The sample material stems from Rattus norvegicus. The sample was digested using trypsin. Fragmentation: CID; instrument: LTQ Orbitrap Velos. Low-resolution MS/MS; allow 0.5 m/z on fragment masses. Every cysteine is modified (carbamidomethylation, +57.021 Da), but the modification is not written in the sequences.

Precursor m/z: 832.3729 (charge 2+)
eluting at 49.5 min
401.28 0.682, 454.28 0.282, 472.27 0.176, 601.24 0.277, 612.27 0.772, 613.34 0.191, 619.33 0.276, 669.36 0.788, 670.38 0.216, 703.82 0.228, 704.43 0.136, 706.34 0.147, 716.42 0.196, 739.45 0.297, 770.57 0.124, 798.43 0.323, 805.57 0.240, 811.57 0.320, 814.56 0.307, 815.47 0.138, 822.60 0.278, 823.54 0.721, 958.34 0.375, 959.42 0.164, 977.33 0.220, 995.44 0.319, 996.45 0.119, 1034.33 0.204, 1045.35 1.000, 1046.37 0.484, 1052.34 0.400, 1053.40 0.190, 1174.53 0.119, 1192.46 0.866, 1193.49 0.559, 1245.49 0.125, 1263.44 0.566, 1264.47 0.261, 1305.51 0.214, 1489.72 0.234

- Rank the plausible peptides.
  DAATLFSCEGPNPER [99%]

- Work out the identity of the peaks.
  1045.35 = y9; 1192.46 = y10; 669.36 = y6; 612.27 = y5; 823.54 = precursor-H2O^2; 401.28 = y3; 1263.44 = b12; 1193.49 = y10 M+1; 1046.37 = y9 M+1; 1052.34 = b10; 958.34 = y8; 798.43 = y7; 995.44 = b9; 739.45 = y13^2; 454.28 = b5-H2O; 601.24 = b6-H2O; 619.33 = b6; 1264.47 = b12 M+1; 1489.72 = b14; 703.82 = y12^2; 977.33 = b9-H2O; 670.38 = y6 M+1; 1305.51 = y11; 1034.33 = b10-H2O; 613.34 = y5 M+1; 1053.40 = b10 M+1; 472.27 = b5; 959.42 = y8 M+1; 706.34 = b7; 1245.49 = b12-H2O; 1174.53 = y10-H2O; 996.45 = b9 M+1

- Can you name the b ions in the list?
  b5, b6, b7, b9, b10, b12 and b14.